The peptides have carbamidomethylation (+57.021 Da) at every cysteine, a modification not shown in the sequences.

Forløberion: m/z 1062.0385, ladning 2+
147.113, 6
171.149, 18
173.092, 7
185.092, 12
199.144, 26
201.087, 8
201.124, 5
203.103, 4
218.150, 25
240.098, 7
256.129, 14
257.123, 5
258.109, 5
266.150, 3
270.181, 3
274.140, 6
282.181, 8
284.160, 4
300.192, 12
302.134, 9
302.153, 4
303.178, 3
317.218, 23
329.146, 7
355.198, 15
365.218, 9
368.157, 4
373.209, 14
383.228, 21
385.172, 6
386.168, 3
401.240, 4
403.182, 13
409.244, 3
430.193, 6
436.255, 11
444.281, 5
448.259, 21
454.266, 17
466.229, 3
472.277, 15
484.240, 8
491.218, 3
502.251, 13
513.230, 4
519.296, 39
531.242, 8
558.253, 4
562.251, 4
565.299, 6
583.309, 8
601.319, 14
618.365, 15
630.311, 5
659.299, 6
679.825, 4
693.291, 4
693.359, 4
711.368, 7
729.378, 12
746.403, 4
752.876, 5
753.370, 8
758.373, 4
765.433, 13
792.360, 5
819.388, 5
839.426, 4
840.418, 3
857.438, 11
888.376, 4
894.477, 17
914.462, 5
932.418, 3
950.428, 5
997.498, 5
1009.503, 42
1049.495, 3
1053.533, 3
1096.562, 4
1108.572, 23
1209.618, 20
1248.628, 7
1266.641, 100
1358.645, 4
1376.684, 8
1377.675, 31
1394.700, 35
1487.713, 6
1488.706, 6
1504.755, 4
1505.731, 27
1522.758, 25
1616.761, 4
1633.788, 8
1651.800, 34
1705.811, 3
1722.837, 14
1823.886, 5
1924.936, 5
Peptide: VVTTAEQQGTVDEFVAMVAK
Confidence in the match: confident, 99%
Modifications: none
Monoisotopic mass: 2122.0616 Da
Backbone bonds with an ion: 18 of 19
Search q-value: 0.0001
Source protein: Leucine--tRNA ligase (leuS, P73274)
Protein's organism: Synechocystis sp.
Neutral mass: 2122.062 Da
Matched peaks:
147.113 y1
171.149 a2
173.092 int(TA)
185.092 int(TT-H2O)
199.144 b2
201.087 int(AE)
201.124 y2-NH3
203.103 int(TT)
218.150 y2
240.098 int(EQ-H2O)
256.129 int(TTA-H2O)
257.123 int(QQ)
258.109 int(EQ)
274.140 int(TTA)
282.181 b3-H2O
300.192 b3
302.134 int(TAE)
302.153 int(VAM)
317.218 y3
329.146 int(AEQ)
368.157 int(EQQ-H2O)
373.209 int(VTTA)
383.228 b4-H2O
386.168 int(EQQ)
401.240 b4
403.182 int(TTAE)
430.193 int(TAEQ)
444.281 a5
448.259 y4
454.266 b5-H2O
472.277 b5
491.218 int(VDEF)
519.296 y5
583.309 b6-H2O
601.319 b6
618.365 y6
711.368 b7-H2O
729.378 b7
752.876 y14-H2O++
753.370 y14-NH3++
765.433 y7
839.426 b8-H2O
840.418 b8-NH3
857.438 b8
894.477 y8
914.462 b9
997.498 b10-H2O
1009.503 y9
1053.533 p-NH3++
1096.562 b11-H2O
1108.572 y10
1209.618 y11
1248.628 y12-H2O
1266.641 y12
1358.645 b13
1376.684 y13-H2O
1377.675 y13-NH3
1394.700 y13
1487.713 b14-H2O
1488.706 b14-H2O isotope
1504.755 y14-H2O
1522.758 y14
1633.788 y15-H2O
1651.800 y15
1705.811 y16-NH3
1722.837 y16
1823.886 y17
1924.936 y18

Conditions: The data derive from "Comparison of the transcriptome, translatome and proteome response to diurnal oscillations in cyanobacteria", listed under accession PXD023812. The analysed material came from Synechocystis sp. PCC 6803 substr. GT-I. Protease: trypsin. Fragmentation was carried out by HCD, with Q Exactive HF as the instrument.